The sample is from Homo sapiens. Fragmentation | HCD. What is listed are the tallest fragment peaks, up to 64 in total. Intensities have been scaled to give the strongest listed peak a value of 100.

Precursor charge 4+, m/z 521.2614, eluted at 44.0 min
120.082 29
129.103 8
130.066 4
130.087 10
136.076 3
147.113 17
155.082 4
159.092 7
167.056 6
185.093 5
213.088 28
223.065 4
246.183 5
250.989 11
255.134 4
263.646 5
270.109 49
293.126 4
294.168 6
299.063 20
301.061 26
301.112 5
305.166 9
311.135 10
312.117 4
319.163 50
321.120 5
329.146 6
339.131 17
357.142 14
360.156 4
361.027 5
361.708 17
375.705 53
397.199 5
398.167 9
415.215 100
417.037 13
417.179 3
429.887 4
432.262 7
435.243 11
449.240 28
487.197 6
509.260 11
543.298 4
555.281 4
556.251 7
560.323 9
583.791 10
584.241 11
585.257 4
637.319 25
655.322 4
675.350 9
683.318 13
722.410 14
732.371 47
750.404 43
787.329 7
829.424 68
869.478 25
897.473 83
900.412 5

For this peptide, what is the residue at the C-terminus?
Lysine (K)

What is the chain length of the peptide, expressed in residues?
The peptide has 18 residues.

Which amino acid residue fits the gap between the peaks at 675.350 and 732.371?
The observed gap, 57.021, agrees with the residue mass of glycine (G), 57.021.

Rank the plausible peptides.
RHSQQLFPDGSPGDQWVK
Posterior probability: 0.99
Alternatives: nothing close

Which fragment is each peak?
- 147.113: y1 +K
- 246.183: y2 +V
- 432.262: y3 +W
- 560.323: y4 +Q
- 675.350: y5 +D
- 732.371: y6 +G
- 829.424: y7 +P
- 415.215: y7 2+
- 294.168: b2 +RH
- 509.260: b4 +SQ
- 255.134: b4 2+
- 637.319: b5 +Q
- 319.163: b5 2+
- 750.404: b6 +L
- 375.705: b6 2+
- 897.473: b7 +F
- 449.240: b7 2+
- 555.281: b9 2+ +PD
- 583.791: b10 2+ +G
- 129.103: y1-H2O
- 130.087: y1-NH3
- 543.298: y4-NH3
- 722.410: a6
- 869.478: a7
- 155.082: internal-PG
- 185.093: internal-SP
- 213.088: internal-PD
- 270.109: internal-PDG
- 357.142: internal-PDGS
- 360.156: internal-FPD
- 398.167: internal-PGDQ
- 417.179: internal-FPDG
- 487.197: internal-GDQW
- 683.318: internal-PGDQWV
- 120.082: imm. F
- 159.092: imm. W

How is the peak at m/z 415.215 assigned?
The peak at m/z 415.215 is y7 2+: the last 7 residues (PGDQWVK), charge 2+.

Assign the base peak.
m/z 415.215, ion y7 2+, the last 7 residues (PGDQWVK), charge 2+.

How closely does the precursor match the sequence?
A theoretical m/z of 521.2592 puts the error at +4.1 ppm.